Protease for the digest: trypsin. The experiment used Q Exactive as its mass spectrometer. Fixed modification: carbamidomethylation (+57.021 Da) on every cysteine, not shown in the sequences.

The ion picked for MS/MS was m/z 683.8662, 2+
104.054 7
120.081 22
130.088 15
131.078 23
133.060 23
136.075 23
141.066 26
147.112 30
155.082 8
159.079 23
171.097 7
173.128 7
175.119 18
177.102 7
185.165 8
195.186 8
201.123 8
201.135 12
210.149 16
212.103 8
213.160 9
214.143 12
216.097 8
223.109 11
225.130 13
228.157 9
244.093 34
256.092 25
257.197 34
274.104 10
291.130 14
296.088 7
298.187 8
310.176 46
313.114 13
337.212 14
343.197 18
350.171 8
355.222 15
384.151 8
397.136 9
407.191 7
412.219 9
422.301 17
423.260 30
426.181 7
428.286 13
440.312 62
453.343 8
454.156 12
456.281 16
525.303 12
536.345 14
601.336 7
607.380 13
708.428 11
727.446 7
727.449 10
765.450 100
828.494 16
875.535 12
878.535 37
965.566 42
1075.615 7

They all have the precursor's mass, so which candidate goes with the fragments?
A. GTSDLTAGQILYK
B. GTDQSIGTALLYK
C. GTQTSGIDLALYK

Candidate B.

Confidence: 0.99
Assigned peaks: {"130.088": "y_1-NH3", "136.075": "immonium Y", "141.066": "b_2-H2O", "147.112": "y_1", "159.079": "b_2", "173.128": "internal SI-CO", "201.123": "internal SI", "216.097": "internal QS", "244.093": "internal DQ", "256.092": "b_3-H2O", "274.104": "b_3", "310.176": "y_2", "343.197": "internal IGTA", "384.151": "b_4-H2O", "423.260": "y_3", "536.345": "y_4", "607.380": "y_5", "708.428": "y_6", "765.450": "y_7", "878.535": "y_8", "965.566": "y_9", "1075.615": "y_10-H2O"}